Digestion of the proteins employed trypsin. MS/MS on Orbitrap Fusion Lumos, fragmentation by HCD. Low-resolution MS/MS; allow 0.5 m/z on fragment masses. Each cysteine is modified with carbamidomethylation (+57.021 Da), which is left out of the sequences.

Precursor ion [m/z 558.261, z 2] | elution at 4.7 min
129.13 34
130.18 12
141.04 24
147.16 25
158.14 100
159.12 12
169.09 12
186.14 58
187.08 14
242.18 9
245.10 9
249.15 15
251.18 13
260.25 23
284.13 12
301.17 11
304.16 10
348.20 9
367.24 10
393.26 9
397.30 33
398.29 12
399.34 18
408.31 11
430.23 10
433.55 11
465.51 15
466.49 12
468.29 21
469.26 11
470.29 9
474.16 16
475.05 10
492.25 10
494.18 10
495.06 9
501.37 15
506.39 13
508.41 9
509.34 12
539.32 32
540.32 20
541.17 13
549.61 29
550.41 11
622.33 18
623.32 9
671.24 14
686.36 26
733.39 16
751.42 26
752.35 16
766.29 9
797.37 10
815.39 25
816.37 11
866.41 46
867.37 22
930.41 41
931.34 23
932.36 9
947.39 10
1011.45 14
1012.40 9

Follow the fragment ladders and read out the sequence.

Since the precursor at m/z 558.261 has charge 2+, its neutral mass is 1114.507 Da.

y series, C-terminal end first, starting from the mass of water plus a proton (19.018):
y1 147.16: +128.14 = K/Q
y2 260.25: +113.09 = L/I
y3 397.30: +137.05 = H
y4 468.29: +70.99 = A
y5 539.32: +71.03 = A
y6 686.36: +147.04 = a gap consistent with F, or M(+15.99)
y7 815.39: +129.03 = E
y8 930.41: +115.02 = D
Spacing between the final y ion and MH+: 185.10 = a gap, perhaps A + N, or G + K/Q

In the b series, reading runs from the N-terminus and begins at a proton (1.007):
b2 186.14: +185.13 = a gap, perhaps A + N, or G + K/Q
b3 301.17: +115.03 = D
b4 430.23: +129.06 = E

Sequence with mass gaps: <gap 185.13>DE<gap 147.04>AAHL(K/Q). Read L as L or I.

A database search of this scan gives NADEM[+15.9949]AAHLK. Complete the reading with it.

- NA: calculated 185.080, observed 185.13
- M[+15.9949]: calculated 147.035, observed 147.04
Whole peptide: calculated 1114.508 Da, measured 1114.507.

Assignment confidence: 0.99
Assigned peaks:
| m/z | ion |
|---|---|
| 129.13 | y1-H2O |
| 147.16 | y1 |
| 158.14 | a2 |
| 169.09 | b2-NH3 |
| 186.14 | b2 |
| 242.18 | y2-H2O |
| 260.25 | y2 |
| 284.13 | b3-NH3 |
| 301.17 | b3 |
| 397.30 | y3 |
| 398.29 | y3 13C |
| 408.31 | y7(2+) |
| 430.23 | b4 |
| 468.29 | y4 |
| 501.37 | y9(2+) |
| 539.32 | y5 |
| 686.36 | y6 |
| 797.37 | y7-H2O |
| 815.39 | y7 |
| 816.37 | y7 13C |
| 930.41 | y8 |
| 931.34 | y8 13C |